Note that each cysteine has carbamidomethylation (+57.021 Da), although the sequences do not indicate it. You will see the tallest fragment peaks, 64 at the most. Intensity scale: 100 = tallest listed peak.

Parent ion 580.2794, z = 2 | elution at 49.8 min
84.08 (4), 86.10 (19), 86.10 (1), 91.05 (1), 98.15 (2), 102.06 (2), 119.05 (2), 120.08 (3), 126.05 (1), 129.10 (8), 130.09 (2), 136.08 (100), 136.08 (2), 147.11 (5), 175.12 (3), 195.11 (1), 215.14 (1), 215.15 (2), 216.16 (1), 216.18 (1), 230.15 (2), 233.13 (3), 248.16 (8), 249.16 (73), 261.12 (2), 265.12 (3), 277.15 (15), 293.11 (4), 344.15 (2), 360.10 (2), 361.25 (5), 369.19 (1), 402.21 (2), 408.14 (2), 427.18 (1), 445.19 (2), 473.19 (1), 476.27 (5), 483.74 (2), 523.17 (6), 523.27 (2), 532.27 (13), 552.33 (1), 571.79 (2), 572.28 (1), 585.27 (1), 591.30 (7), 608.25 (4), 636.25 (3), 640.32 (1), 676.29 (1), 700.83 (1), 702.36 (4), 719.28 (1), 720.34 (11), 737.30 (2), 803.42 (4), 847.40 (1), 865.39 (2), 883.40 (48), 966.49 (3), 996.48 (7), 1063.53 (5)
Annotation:
y1 +K 147.11
y2 +T 248.16
y3 +L 361.25
y4 +D 476.27
y5 +D 591.30
y6 +E 720.34
y7 +Y 883.40
y8 +L 996.48
b2 +YL 277.15
y1-H2O 129.10
y1-NH3 130.09
y2-H2O 230.15
y7-H2O 865.39
a2 249.16
int. LT 215.14
int. YE-CO 265.12
int. YE 293.11
int. DDL 344.15
int. EDD 360.10
int. YED 408.14
int. DDLT 445.19
int. EDDL 473.19
int. YEDD 523.17
imm. K-NH3 84.08
imm. L/I 86.10
imm. E 102.06
imm. Y 136.08
Peptide candidates:
1. YLYEDDLTK: 99%
Calculated monoisotopic mass: 1158.5445 Da
Precursor mass error: -0.2 ppm
Share of listed intensity explained: 81%
From protein: Light harvesting complex protein (LHCP28, D7FPU7)
Location: 169-177
Measured neutral mass: 1158.544 Da

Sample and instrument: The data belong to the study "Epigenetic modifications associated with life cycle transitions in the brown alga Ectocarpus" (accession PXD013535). The origin of the sample is Ectocarpus siliculosus. Sample conditions: strain: Ec32; material: histones from isolated nuclei; extract: acid-extracted histones, SDS-PAGE gel band, protease digest. The protein sample was treated with trypsin for digestion. Setup: Q Exactive HF-X, HCD.